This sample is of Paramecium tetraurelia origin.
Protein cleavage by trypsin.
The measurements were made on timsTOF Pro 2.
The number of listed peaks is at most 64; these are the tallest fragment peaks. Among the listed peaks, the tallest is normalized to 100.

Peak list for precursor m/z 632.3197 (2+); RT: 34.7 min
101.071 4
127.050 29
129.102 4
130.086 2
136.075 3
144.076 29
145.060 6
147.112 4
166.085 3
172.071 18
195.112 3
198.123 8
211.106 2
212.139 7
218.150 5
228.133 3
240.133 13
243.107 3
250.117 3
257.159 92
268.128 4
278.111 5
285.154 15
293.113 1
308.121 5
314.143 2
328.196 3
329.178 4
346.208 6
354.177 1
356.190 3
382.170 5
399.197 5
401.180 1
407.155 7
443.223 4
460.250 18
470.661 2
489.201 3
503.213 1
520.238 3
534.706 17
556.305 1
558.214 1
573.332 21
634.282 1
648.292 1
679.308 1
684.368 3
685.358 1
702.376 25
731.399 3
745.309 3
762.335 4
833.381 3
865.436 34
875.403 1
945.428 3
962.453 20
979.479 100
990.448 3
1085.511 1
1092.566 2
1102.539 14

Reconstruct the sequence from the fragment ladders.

The 2+ precursor ion, m/z 632.3197, has neutral mass 1262.625 Da.

y fragments, read from the C-terminus, starting with one water and one proton (19.018):
y1 147.112: +128.094 = K
y2 218.150: +71.038 = A
y3 346.208: +128.058 = Q
y4 460.250: +114.042 = N
y5 573.332: +113.082 = L/I
y6 702.376: +129.044 = E
y7 865.436: +163.060 = Y
y8 979.479: +114.043 = N
y9 1092.566: +113.087 = L/I
From the end of the y ladder to the whole peptide (MH+): 171.07 = N with the terminal +57.02

Beginning at a proton (1.007), read the b ions from the N-terminus:
b1 172.071: +171.064 = N with the terminal +57.02
b2 285.154: +113.083 = L/I
b3 399.197: +114.043 = N

Peptide matched to the spectrum: [Carbamidomethyl]-NINYELNQAK, computed mass 1262.626 Da. Note that the steps do not separate L from I.

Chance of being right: 85%
Peak annotations:
immonium Q 101.071
y_1-H2O 129.102
y_1-NH3 130.086
immonium Y 136.075
a_1 144.076
y_1 147.112
b_1 172.071
y_2 218.150
int. IN 228.133
int. NQ 243.107
int. NY-CO 250.117
a_2 257.159
b_2-NH3 268.128
int. NY 278.111
b_2 285.154
int. YE 293.113
int. NQA 314.143
y_3-H2O 328.196
y_3-NH3 329.178
y_3 346.208
int. LNQ 356.190
b_3-NH3 382.170
b_3 399.197
int. NYE 407.155
y_4-NH3 443.223
y_4 460.250
int. INYE 520.238
y_5-NH3 556.305
y_5 573.332
y_6-H2O 684.368
y_6 702.376
y_7 865.436
y_8-NH3 962.453
y_8 979.479
y_9 1092.566